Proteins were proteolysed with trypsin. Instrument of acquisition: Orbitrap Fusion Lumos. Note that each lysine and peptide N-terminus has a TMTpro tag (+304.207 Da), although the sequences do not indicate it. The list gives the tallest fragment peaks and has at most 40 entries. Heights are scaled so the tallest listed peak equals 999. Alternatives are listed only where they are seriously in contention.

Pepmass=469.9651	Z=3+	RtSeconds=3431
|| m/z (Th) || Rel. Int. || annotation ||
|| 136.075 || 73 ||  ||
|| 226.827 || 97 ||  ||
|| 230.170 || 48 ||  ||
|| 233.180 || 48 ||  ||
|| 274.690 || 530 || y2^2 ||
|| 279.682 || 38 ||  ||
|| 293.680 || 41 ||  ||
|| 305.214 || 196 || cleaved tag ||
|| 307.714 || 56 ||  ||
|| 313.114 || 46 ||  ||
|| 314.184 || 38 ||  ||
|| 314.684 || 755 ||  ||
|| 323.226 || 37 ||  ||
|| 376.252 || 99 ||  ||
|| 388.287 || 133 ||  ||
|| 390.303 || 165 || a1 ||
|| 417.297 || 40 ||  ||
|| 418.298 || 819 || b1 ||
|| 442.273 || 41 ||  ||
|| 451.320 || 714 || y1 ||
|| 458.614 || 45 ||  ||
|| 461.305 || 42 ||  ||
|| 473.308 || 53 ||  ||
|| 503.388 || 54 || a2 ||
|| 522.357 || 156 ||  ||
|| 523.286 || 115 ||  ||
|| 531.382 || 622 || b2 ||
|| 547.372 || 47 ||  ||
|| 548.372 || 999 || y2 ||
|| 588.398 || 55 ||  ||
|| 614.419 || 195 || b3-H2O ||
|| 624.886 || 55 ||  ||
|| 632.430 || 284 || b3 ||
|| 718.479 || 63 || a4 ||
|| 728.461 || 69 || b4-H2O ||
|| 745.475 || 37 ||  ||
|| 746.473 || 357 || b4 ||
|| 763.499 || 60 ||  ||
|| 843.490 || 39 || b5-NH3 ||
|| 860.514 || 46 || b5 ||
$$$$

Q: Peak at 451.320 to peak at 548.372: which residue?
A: Spacing 97.052 -> proline (P), residue mass 97.053.

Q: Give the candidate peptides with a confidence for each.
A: LLTNNPK
Confidence: 98%
Other candidates: nothing close

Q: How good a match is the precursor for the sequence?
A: Theory gives m/z 469.9654; the error is then -0.5 ppm.

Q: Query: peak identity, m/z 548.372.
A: m/z 548.372: y2, the last 2 residues (PK), charge 1+.